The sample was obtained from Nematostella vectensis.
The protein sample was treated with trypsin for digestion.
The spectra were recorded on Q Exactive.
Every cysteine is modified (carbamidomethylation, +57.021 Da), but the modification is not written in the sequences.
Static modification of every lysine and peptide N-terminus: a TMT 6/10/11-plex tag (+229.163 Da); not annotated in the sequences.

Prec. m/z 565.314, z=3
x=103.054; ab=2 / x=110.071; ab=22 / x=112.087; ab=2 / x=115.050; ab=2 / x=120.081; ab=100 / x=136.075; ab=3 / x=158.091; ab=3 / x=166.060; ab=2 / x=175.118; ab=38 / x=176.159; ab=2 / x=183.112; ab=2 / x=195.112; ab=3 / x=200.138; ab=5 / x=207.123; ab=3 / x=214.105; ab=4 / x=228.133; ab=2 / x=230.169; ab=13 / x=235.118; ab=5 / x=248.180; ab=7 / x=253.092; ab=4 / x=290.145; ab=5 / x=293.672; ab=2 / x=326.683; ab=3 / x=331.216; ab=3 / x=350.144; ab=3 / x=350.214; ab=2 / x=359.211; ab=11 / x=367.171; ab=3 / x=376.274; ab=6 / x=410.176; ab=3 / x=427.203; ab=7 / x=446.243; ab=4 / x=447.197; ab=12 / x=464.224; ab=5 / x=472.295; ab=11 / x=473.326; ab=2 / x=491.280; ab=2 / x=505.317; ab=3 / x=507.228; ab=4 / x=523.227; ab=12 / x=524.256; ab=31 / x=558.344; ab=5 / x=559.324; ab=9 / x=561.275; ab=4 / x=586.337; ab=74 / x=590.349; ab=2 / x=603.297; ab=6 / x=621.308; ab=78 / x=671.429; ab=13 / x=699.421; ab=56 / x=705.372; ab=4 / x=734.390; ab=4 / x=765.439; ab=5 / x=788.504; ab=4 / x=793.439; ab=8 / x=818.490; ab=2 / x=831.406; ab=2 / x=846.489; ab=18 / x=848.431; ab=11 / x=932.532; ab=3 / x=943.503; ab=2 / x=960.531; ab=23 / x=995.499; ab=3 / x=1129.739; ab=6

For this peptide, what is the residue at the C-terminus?
Arginine, i.e. R.

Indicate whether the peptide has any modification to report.
None to report.

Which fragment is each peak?
175.12,y1
290.15,y2
427.20,y3
214.11,y3²⁺
524.26,y4
621.31,y5
734.39,y6
848.43,y7
995.50,y8
359.21,b1
472.30,b2
586.34,b3
699.42,b4
846.49,b5
960.53,b6
158.09,y1-NH3
410.18,y3-NH3
507.23,y4-NH3
603.30,y5-H2O
831.41,y7-NH3
943.50,b6-NH3
331.22,a1
558.34,a3
671.43,a4
818.49,a5
932.53,a6
195.11,internal PP
200.14,internal LN-CO
207.12,internal PH-CO
228.13,internal LN
235.12,internal PH
253.09,internal HD
350.14,internal PHD
447.20,internal PPHD
110.07,immonium H
112.09,immonium R-NH3
120.08,immonium F
230.17,whole tag

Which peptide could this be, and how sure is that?
#1 ELNIFNIPPHDR: 99%

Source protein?
Protein phosphatase 1 regulatory subunit 21 (NEMVEDRAFT_v1g165225, A7S1B5), residues 226 to 237.

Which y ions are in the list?
y1, y2, y3, y4, y5, y6, y7 and y8.